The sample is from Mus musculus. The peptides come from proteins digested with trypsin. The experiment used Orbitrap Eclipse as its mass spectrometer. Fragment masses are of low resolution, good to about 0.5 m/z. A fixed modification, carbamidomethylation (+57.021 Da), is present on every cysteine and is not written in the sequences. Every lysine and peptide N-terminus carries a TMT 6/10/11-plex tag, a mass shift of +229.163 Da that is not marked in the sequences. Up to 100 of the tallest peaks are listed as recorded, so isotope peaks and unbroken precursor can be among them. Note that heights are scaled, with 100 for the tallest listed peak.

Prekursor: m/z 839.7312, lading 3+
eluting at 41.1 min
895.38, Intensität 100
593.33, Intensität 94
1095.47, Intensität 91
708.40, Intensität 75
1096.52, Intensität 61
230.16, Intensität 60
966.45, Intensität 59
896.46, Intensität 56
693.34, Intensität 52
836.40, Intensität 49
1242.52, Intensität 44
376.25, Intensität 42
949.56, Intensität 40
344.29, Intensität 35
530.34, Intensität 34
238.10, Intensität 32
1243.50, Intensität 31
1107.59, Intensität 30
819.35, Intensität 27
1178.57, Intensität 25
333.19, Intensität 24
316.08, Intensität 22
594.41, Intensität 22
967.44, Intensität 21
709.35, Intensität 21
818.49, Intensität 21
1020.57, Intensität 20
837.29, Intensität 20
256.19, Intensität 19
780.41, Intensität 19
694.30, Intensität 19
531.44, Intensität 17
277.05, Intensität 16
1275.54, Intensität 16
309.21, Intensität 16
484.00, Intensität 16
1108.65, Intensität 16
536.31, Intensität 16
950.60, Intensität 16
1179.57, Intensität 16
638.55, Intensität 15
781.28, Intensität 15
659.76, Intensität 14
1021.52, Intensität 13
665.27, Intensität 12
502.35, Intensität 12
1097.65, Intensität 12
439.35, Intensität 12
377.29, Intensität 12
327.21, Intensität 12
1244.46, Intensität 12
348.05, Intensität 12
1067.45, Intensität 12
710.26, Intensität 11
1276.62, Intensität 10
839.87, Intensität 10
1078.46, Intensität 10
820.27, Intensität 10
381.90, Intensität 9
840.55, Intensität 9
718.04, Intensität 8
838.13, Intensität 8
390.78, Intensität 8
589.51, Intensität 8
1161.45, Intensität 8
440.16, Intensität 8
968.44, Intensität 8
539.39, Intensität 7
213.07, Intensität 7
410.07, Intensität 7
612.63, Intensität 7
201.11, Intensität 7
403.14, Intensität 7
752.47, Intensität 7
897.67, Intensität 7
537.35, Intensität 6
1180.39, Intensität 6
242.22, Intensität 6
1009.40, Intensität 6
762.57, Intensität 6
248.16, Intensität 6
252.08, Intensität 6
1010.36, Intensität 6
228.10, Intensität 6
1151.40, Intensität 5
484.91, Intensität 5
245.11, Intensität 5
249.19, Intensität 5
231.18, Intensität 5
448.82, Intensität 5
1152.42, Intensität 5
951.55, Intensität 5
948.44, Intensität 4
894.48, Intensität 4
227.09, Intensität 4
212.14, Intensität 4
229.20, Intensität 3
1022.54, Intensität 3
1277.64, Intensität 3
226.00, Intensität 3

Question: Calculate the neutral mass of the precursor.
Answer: 2516.172 Da, from (m/z − 1.00728) × 3.

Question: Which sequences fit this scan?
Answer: NWYSDAEM[+15.9949]PASALQDGCK
ID confidence: 99%

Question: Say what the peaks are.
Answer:
344.29: b1
376.25: y1
377.29: y1 iso1
502.35: a2
530.34: b2
536.31: y2
537.35: y2 iso1
593.33: y3
594.41: y3 iso1
638.55: y10++
665.27: a3
693.34: b3
694.30: b3 iso1
708.40: y4
709.35: y4 iso1
780.41: b4
818.49: y5-H2O
819.35: y5-NH3
820.27: y5-NH3 iso1
836.40: y5
837.29: y5 iso1
895.38: b5
896.46: b5 iso1
948.44: b6-H2O
949.56: y6
950.60: y6 iso1
966.45: b6
967.44: b6 iso1
1020.57: y7
1021.52: y7 iso1
1067.45: a7
1078.46: b7-NH3 or y17-H2O++
1095.47: b7
1096.52: b7 iso1
1107.59: y8
1108.65: y8 iso1
1178.57: y9
1179.57: y9 iso1
1242.52: b8
1243.50: b8 iso1
1275.54: y10
1276.62: y10 iso1

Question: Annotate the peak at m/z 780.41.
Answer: The ion b4 accounts for m/z 780.41: the first 4 residues (NWYS), charge 1+.

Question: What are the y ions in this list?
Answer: y1, y2, y3, y4, y5, y6, y7, y8, y9 and y10.